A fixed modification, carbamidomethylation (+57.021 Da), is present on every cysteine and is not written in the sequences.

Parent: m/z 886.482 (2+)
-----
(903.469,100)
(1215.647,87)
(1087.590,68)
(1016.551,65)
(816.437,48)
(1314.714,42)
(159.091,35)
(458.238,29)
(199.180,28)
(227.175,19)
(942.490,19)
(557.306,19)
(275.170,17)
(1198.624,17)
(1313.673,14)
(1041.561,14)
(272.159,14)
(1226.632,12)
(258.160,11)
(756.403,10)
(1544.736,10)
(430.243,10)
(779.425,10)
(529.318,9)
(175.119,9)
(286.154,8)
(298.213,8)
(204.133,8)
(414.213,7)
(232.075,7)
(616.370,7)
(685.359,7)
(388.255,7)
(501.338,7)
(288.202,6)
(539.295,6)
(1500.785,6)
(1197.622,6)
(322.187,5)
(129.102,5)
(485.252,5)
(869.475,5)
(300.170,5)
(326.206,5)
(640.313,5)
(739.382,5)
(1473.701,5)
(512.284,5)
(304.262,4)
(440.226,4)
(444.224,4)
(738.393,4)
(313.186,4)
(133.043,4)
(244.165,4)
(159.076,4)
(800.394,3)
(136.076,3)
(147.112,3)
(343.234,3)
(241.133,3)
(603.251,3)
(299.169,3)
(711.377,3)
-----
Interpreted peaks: 175.119: y1 +R, 288.202: y2 +I, 816.437: y7, 903.469: y8 +S, 1016.551: y9 +I, 1087.590: y10 +A, 1215.647: y11 +Q, 1314.714: y12 +V, 1500.785: y13 +W, 159.076: b2 +TG, 272.159: b3 +I, 458.238: b4 +W, 557.306: b5 +V, 685.359: b6 +Q, 756.403: b7 +A, 1198.624: y11-NH3, 440.226: b4-H2O, 539.295: b5-H2O, 738.393: b7-H2O, 739.382: b7-NH3, 244.165: a3, 430.243: a4, 232.075: internal CA, 258.160: internal WV-CO, 286.154: internal WV, 299.169: internal VQA, 300.170: internal IW, 313.186: internal QAI, 414.213: internal WVQ, 444.224: internal CAVI, 485.252: internal WVQA, 133.043: imm(C(cam)), 159.091: imm(W)
Ranking:
1. TGIWVQAISPTCAVIR, almost certain
Modified residues: only the fixed ones
Elemental formula: C79H130N22O22S
Calculated monoisotopic mass: 1770.9451 Da
Matched intensity: 72%
Protein's organism: Toxoplasma gondii
Precursor neutral mass: 1770.949 Da

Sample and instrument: Sample species: Toxoplasma gondii GT1. Sample details: material: tachyzoites. Digestion: trypsin. Tandem mass spectra were obtained on Q Exactive.